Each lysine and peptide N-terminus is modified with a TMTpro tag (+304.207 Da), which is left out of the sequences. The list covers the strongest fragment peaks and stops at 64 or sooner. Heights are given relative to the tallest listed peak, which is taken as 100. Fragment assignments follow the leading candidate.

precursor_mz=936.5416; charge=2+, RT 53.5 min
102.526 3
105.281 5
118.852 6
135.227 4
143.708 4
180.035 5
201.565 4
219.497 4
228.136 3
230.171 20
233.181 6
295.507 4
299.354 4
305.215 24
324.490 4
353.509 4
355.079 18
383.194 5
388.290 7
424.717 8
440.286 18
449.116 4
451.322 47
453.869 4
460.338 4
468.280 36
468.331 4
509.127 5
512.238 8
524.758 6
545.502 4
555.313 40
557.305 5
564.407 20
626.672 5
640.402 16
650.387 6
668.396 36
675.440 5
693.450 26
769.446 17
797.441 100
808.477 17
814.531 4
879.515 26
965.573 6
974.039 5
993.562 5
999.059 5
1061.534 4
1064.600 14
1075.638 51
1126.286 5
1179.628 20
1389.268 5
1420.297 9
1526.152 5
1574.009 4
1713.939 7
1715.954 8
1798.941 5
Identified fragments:
ion	m/z
y1 +K	451.322
y2 +L	564.407
y3 +E	693.450
y4 +D	808.477
y5 +A	879.515
y7 +PV	1075.638
b1 +Y	468.280
b2 +S	555.313
b3 +L	668.396
b4 +E	797.441
b6 +PV	993.562
b7 +A	1064.600
b8 +D	1179.628
y3-H2O	675.440
b3-H2O	650.387
a1	440.286
a3	640.402
a4	769.446
a6	965.573
int. PVAD	383.194
int. PVADE	512.238
intact tag	305.215
Match: YSLEPVADELK (99%)
Chemical formula: C73[13C]14H140N14[15N]4O26 | Intensity explained: 71% | Bonds covered: 9 of 10 | From protein: Phosphoglycerate kinase 2 (Pgk2, P09041) | Taxon: Mus musculus | Precursor neutral mass: 1871.069 Da | Order taken from the database: P5-V6

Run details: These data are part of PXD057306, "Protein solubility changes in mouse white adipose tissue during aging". The specimen is from Mus musculus. Conditions of this sample: run type: fraction series; material: white adipose tissue; fraction: basic pH reverse phase fraction 26. The enzyme used for digestion was trypsin. Run on Q Exactive HF, fragmented with HCD.